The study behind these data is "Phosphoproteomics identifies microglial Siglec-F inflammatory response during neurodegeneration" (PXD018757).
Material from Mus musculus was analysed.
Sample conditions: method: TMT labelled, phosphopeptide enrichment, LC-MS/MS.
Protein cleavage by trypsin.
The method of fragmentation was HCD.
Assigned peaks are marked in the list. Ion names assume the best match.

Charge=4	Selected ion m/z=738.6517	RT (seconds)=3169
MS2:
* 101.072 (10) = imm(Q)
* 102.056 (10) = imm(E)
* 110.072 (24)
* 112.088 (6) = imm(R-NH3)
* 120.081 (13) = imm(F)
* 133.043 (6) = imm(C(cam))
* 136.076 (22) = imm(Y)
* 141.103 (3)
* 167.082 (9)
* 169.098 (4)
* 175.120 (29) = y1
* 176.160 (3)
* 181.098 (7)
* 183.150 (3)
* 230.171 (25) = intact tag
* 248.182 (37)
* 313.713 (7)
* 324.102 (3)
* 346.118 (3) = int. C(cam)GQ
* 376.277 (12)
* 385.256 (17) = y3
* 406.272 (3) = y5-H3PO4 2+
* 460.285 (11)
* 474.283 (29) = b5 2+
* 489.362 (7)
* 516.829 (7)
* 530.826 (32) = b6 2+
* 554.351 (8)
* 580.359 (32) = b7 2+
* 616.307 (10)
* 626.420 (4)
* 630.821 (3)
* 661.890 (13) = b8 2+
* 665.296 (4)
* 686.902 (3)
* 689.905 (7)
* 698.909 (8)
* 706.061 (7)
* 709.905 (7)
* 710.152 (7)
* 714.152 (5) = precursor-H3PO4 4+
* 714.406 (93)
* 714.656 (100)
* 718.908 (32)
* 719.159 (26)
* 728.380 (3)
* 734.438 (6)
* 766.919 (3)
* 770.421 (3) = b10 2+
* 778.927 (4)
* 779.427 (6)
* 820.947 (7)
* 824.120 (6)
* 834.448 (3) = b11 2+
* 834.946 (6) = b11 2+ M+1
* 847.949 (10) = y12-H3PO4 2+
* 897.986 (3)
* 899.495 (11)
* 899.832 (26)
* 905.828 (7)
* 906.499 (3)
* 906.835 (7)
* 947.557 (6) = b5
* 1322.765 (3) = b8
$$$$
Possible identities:
1. (tmt)-K(tmt)SSGEIVYC(cam)GQVFEK(tmt)S(ph)PLR, probability 99%
PTMs: a TMT 6/10/11-plex tag on the N-terminus, a TMT 6/10/11-plex tag on K1, carbamidomethylation on C9, a TMT 6/10/11-plex tag on K15 and phosphorylation on S16; Formula: C120[13C]12H215N29[15N]3O39PS; Calculated monoisotopic mass: 2950.5596 Da; Matched intensity: 34%; Bonds covered: 8 of 18; From protein: Large ribosomal subunit protein eL20 (Rpl18a, P62717); Organism: Mus musculus; Order not fixed by the main ion series: K1-E5, C9-G10, V12-S16, P17-L18